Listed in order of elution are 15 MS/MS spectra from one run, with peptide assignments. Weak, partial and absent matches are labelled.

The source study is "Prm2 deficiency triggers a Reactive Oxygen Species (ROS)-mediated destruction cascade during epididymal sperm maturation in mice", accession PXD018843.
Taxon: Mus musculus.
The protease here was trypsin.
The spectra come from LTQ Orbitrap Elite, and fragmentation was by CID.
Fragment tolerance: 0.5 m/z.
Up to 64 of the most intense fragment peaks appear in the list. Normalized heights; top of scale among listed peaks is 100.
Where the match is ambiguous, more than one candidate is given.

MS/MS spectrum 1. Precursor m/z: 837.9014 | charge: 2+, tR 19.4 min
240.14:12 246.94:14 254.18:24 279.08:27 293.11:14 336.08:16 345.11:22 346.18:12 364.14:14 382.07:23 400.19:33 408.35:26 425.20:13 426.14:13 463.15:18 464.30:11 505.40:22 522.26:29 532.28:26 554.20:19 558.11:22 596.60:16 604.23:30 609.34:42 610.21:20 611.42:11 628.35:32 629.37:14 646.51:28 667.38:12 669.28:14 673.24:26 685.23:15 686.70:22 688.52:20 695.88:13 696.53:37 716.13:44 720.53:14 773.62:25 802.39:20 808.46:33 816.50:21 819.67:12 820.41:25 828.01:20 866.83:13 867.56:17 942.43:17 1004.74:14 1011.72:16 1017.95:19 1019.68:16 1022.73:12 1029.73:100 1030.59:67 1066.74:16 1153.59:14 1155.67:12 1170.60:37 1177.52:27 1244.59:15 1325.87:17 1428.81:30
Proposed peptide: M[Oxidation]VPSSQPVHSSPSYR, 99%
Precursor error: +3.0 ppm | Explained intensity: 37%
Fragment matches: 425.20 y3, 522.26 y4, 609.34 y5, 696.53 y6, 1029.73 y9, 1244.59 y11, 1428.81 y13, 646.51 b6, 1066.74 b10, 1153.59 b11, 505.40 y4-NH3, 816.50 y7-NH3, 1011.72 y9-H2O, 628.35 b6-H2O, 408.35 y3-NH3 or y7-H2O(2+), 610.21 y5+i, 1030.59 y9+i

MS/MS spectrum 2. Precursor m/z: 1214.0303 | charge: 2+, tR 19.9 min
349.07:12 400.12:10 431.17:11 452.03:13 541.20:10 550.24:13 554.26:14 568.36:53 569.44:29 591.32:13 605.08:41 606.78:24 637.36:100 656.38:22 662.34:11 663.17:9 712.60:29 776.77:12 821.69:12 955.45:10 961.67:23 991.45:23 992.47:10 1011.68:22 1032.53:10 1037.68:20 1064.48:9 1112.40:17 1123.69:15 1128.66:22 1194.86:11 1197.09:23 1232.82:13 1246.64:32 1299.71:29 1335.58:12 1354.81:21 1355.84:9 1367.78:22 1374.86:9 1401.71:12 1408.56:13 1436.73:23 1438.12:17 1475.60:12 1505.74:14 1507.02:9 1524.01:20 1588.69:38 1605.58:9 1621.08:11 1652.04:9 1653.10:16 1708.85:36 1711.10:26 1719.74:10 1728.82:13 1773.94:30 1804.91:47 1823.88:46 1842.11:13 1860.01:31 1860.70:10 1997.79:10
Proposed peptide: ETSLHSPSNTSASHSQGGGPPTSGM[Oxidation], 90%
Precursor error: +2.3 ppm | Explained intensity: 43%
Fragment matches: 605.08 y6, 662.34 y7, 991.45 y11, 1128.66 y12, 1588.69 y17, 1860.01 y20, 431.17 b4, 568.36 b5, 1299.71 b13, 1436.73 b14, 1652.04 b16, 1708.85 b17, 550.24 b5-H2O, 637.36 b6-H2O, 1037.68 b10-NH3, 1123.69 b11-H2O, 1505.74 b15-H2O, 1804.91 b19-H2O, 992.47 y11+i

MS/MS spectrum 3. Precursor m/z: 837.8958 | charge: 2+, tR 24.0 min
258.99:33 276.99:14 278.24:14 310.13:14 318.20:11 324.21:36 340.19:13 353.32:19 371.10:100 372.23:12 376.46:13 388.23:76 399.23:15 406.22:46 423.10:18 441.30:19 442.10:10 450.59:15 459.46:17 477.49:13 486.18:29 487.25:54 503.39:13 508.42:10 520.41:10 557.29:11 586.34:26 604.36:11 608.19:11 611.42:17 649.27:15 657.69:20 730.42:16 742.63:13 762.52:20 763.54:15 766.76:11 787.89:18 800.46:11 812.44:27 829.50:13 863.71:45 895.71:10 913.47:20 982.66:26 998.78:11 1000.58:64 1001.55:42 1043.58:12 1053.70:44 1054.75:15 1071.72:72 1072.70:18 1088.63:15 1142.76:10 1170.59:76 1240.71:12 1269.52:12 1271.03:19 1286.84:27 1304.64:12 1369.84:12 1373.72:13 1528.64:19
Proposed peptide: EM[Oxidation]EVVAHTYLDSHK, 99%
Precursor error: +3.1 ppm | Explained intensity: 58%
Fragment matches: 371.10 y3, 486.18 y4, 762.52 y6, 863.71 y7, 1000.58 y8, 1071.72 y9, 1170.59 y10, 1269.52 y11, 276.99 b2, 406.22 b3, 604.36 b5, 812.44 b7, 913.47 b8, 1304.64 b11, 1528.64 b13, 353.32 y3-H2O, 258.99 b2-H2O, 388.23 b3-H2O, 487.25 b4-H2O, 586.34 b5-H2O, 1373.72 b12-H2O, 372.23 y3+i, 1001.55 y8+i, 1072.70 y9+i

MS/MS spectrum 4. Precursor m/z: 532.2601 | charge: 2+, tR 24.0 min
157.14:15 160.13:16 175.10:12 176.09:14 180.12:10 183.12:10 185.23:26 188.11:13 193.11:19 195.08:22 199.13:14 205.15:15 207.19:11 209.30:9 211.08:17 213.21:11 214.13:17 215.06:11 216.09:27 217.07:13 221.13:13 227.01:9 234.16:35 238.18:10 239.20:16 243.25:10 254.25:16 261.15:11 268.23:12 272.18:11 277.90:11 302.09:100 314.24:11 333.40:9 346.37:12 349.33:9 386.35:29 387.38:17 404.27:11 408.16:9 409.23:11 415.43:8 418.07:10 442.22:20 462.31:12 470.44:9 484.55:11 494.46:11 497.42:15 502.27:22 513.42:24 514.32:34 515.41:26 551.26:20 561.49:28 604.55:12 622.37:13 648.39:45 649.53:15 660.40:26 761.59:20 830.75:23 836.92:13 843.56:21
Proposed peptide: ALEQAM[Oxidation]GINT, 98%
Precursor error: +3.8 ppm | Explained intensity: 18%
Fragment matches: 234.16 y2, 404.27 y4, 551.26 y5, 622.37 y6, 185.23 b2, 314.24 b3, 442.22 b4, 513.42 b5, 660.40 b6, 157.14 a2

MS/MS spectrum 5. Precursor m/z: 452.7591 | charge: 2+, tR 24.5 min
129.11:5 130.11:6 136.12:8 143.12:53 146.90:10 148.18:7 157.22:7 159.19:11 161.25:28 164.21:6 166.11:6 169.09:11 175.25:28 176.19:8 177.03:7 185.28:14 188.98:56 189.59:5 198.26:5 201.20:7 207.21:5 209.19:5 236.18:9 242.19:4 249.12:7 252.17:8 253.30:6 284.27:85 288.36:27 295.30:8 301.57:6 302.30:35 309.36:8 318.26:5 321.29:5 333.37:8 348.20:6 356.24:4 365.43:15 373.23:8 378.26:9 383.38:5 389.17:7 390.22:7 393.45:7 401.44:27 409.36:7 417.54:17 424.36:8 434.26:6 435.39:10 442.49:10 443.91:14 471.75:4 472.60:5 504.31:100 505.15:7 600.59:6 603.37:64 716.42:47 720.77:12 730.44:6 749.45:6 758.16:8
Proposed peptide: STLVSEIR, 99%
Precursor error: +1.2 ppm | Explained intensity: 58%
Fragment matches: 175.25 y1, 288.36 y2, 417.54 y3, 504.31 y4, 603.37 y5, 716.42 y6, 188.98 b2, 302.30 b3, 401.44 b4, 730.44 b7, 157.22 y1-H2O, 284.27 b3-H2O, 383.38 b4-H2O, 161.25 a2, 443.91 parent-H2O(2+), 505.15 y4+i

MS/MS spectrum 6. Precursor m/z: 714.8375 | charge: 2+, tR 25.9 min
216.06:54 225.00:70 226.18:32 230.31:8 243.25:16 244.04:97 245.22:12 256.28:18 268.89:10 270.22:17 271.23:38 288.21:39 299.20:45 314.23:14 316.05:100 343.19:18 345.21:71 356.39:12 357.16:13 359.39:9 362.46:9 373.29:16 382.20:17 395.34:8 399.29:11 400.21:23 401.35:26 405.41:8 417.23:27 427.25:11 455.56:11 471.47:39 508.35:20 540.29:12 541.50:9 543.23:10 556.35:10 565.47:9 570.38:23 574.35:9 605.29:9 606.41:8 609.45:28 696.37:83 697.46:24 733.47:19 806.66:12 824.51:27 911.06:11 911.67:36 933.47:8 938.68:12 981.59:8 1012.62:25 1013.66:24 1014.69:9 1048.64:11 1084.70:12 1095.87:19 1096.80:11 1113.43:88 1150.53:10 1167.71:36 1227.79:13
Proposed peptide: WETTSQSTYTPK, 99%
Precursor error: +2.5 ppm | Explained intensity: 46%
Fragment matches: 244.04 y2, 345.21 y3, 508.35 y4, 609.45 y5, 696.37 y6, 824.51 y7, 911.67 y8, 1012.62 y9, 1113.43 y10, 316.05 b2, 417.23 b3, 605.29 b5, 733.47 b6, 1084.70 b9, 399.29 b3-H2O, 288.21 a2, 697.46 y6+i

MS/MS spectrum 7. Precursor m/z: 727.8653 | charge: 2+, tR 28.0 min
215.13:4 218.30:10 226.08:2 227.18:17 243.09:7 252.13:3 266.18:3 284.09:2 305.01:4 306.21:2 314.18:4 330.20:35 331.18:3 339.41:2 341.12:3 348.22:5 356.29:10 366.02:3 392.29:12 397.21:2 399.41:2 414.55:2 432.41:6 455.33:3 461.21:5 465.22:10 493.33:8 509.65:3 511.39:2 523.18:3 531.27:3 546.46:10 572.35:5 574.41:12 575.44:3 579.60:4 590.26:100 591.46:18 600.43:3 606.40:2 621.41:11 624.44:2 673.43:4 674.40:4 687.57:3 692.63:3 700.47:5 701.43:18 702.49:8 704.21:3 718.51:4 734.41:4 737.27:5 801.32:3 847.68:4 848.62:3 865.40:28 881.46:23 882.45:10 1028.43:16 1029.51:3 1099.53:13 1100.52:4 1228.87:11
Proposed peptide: LLEAM[Oxidation]YQPTSSAK, 99%
Precursor error: +2.6 ppm | Explained intensity: 61%
Fragment matches: 218.30 y2, 392.29 y4, 493.33 y5, 590.26 y6, 718.51 y7, 881.46 y8, 1028.43 y9, 1099.53 y10, 227.18 b2, 356.29 b3, 574.41 b5, 737.27 b6, 865.40 b7, 572.35 y6-H2O, 700.47 y7-H2O, 701.43 y7-NH3, 546.46 a5, 575.44 b5+i, 702.49 y7-NH3+i, 882.45 y8+i, 1029.51 y9+i, 1100.52 y10+i

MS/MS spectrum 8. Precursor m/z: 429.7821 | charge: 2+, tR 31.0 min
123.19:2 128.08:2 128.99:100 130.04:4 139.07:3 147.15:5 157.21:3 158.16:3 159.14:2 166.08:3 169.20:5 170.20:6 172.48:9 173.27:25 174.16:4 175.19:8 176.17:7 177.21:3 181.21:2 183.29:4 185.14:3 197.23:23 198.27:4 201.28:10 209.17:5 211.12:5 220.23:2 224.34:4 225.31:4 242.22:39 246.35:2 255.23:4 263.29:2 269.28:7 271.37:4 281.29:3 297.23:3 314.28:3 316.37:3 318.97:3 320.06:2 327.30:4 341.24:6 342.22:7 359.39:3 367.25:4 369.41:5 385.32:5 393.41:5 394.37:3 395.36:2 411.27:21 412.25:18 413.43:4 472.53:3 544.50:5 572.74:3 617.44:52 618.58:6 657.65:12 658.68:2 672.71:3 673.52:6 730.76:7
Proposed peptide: KIPVVFR, 40%
Fragment matches: 175.19 y1, 617.44 y5, 242.22 b2, 158.16 y1-NH3, 618.58 y5+i

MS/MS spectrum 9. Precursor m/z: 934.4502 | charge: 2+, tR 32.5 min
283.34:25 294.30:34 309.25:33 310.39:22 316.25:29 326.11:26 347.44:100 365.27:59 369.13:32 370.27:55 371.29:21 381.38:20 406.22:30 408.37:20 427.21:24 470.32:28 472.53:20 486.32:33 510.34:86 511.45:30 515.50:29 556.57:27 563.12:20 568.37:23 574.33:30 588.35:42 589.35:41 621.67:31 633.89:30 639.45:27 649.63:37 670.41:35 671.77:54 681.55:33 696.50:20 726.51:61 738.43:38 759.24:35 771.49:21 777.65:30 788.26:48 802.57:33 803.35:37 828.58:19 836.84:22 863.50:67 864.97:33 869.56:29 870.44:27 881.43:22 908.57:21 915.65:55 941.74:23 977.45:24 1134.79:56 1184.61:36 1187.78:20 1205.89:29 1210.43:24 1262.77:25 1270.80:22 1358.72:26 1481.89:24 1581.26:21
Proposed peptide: NSSVAM[Oxidation]GASLAHSEYSLK, 90%
Precursor error: +4.1 ppm | Explained intensity: 32%
Fragment matches: 347.44 y3, 510.34 y4, 639.45 y5, 726.51 y6, 863.50 y7, 1134.79 y10, 1205.89 y11, 1262.77 y12, 1358.72 b14, 515.50 y9-H2O(2+), 1187.78 y11-H2O, 696.50 y13-H2O(2+), 370.27 b4-H2O, 588.35 b6-H2O, 511.45 y4+i

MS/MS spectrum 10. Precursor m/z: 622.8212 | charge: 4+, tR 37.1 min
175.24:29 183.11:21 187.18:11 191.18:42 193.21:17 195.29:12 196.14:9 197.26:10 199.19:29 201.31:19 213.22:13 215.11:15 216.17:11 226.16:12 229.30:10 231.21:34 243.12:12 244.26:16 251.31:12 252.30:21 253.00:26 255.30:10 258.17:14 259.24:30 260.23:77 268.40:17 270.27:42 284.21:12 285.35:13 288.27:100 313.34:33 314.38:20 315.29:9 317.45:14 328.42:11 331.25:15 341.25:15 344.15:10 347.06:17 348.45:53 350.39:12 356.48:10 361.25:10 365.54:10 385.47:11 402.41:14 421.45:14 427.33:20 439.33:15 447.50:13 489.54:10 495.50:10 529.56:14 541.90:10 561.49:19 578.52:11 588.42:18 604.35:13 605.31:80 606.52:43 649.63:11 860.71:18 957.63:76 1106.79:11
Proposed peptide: unidentified

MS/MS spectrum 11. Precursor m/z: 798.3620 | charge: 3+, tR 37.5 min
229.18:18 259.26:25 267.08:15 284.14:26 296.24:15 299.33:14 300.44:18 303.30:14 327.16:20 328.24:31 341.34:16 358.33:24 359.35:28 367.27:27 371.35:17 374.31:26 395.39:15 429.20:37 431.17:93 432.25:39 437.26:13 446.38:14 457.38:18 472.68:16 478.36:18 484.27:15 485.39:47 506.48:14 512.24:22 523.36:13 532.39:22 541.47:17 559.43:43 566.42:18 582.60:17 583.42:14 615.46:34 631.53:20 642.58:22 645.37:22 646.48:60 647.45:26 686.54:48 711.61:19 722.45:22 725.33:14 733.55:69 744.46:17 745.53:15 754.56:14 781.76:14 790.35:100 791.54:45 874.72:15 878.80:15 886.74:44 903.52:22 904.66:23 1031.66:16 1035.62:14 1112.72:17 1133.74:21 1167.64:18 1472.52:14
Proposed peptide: DLEAGEEEASTSGDVLGSSQGAQR, 99%
Precursor error: +0.6 ppm | Explained intensity: 46%
Fragment matches: 303.30 y2, 374.31 y3, 431.17 y4, 559.43 y5, 646.48 y6, 733.55 y7, 367.27 y7(2+), 790.35 y8, 903.52 y9, 631.53 y13(2+), 725.33 y15(2+), 229.18 b2, 358.33 b3, 429.20 b4, 615.46 b6, 744.46 b7, 1031.66 b10, 874.72 b18(2+), 541.47 y5-H2O, 647.45 y6+i, 791.54 y8+i

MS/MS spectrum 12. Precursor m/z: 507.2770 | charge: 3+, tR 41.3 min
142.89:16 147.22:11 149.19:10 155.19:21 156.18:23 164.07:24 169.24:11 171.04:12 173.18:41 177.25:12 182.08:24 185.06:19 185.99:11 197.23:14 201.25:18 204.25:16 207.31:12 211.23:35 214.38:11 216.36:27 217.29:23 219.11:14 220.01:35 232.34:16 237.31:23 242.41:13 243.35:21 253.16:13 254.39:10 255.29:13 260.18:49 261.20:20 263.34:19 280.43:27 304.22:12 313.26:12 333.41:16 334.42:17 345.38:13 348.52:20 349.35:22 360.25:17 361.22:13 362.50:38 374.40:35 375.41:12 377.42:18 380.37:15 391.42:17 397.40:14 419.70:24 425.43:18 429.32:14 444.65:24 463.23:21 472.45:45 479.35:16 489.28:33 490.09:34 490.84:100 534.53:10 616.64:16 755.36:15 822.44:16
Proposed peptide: no confident match

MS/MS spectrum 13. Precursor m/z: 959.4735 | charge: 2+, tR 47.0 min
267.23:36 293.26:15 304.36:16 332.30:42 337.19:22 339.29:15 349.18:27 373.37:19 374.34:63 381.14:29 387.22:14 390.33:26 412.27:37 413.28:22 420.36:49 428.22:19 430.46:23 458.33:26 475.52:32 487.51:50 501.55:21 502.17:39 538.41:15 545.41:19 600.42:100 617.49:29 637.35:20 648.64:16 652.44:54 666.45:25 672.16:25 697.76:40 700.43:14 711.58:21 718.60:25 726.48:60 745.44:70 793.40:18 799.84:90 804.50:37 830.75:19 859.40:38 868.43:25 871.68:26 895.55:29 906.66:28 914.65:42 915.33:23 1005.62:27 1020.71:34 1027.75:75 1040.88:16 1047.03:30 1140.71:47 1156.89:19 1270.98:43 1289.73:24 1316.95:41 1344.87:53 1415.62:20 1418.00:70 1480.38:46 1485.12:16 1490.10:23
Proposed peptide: GPM[Oxidation]QAM[Oxidation]NEIDAQLLLNK, 99%
Precursor error: -0.6 ppm | Explained intensity: 31%
Fragment matches: 374.34 y3, 487.51 y4, 600.42 y5, 799.84 y7, 914.65 y8, 1027.75 y9, 1156.89 y10, 1270.98 y11, 1418.00 y12, 430.46 b4, 501.55 b5, 648.64 b6, 711.58 y6-NH3, 412.27 b4-H2O

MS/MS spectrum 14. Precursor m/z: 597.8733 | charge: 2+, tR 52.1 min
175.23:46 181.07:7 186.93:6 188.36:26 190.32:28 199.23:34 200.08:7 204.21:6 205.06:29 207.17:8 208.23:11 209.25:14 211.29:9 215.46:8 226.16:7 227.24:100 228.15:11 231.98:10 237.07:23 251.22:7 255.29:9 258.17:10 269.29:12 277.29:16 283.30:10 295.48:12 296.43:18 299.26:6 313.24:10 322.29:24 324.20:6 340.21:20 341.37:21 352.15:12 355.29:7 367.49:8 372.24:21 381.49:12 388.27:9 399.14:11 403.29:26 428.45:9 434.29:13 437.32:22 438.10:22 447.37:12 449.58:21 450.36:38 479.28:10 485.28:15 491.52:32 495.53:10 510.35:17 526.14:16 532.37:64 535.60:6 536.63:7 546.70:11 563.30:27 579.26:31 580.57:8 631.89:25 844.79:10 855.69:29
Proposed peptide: no reliable match

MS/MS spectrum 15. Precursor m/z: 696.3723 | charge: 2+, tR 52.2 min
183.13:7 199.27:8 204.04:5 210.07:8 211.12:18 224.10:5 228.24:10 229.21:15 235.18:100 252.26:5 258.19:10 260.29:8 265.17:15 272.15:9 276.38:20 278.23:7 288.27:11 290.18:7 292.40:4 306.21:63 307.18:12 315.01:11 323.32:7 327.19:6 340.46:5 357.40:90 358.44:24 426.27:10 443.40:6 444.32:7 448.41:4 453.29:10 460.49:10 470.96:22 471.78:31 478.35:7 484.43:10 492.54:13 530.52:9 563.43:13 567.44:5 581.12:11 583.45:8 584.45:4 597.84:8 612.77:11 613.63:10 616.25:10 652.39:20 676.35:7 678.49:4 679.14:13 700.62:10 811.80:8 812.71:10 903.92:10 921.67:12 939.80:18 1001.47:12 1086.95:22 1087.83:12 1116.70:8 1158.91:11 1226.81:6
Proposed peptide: M[Oxidation]SAFQINLNPLK, 99%
Precursor error: +1.6 ppm | Explained intensity: 51%
Fragment matches: 260.29 y2, 357.40 y3, 471.78 y4, 811.80 y7, 939.80 y8, 1086.95 y9, 235.18 b2, 306.21 b3, 453.29 b4, 921.67 b8, 340.46 y3-NH3, 567.44 y5-NH3, 1226.81 y11-H2O, 288.27 b3-H2O, 563.43 b5-H2O, 676.35 b6-H2O, 278.23 a3, 358.44 y3+i, 1087.83 y9+i